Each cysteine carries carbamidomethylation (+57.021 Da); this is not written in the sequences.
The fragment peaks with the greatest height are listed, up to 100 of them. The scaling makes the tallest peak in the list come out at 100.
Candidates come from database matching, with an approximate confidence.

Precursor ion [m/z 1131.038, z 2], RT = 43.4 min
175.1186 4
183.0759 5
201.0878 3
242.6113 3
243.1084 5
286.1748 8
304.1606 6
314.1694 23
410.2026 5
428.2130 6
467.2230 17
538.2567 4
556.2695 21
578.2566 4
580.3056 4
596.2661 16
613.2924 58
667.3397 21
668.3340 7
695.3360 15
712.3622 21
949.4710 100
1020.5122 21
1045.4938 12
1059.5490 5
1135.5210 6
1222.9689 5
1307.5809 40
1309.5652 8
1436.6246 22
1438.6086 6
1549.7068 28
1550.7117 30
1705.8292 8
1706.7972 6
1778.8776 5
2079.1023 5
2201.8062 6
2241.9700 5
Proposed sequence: (ac)-SALNQGVLEGDDAPGQSLYER (99%)
Protein match: Inactive peptidyl-prolyl cis-trans isomerase FKBP6 (FKBP6, O75344)
Stretches of unproven order: S1-A2, G10-D12, P14-Q16
Ions assigned:
175.1186	y(1)
183.0759	b(2)-H2O
201.0878	b(2)
243.1084	int NQ
286.1748	a(3)
304.1606	y(2)
314.1694	b(3)
410.2026	b(4)-H2O
428.2130	b(4)
467.2230	y(3)
538.2567	b(5)-H2O
556.2695	b(5)
580.3056	y(4)
596.2661	b(6)-NH3
613.2924	b(6)
667.3397	y(5)
695.3360	b(7)-NH3
712.3622	b(7)
949.4710	y(8)
1020.5122	y(9)
1307.5809	y(12)
1436.6246	y(13)
1549.7068	y(14)
1550.7117	y(14) M+1

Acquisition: Organism of origin: Homo sapiens. Fragmentation was done with HCD.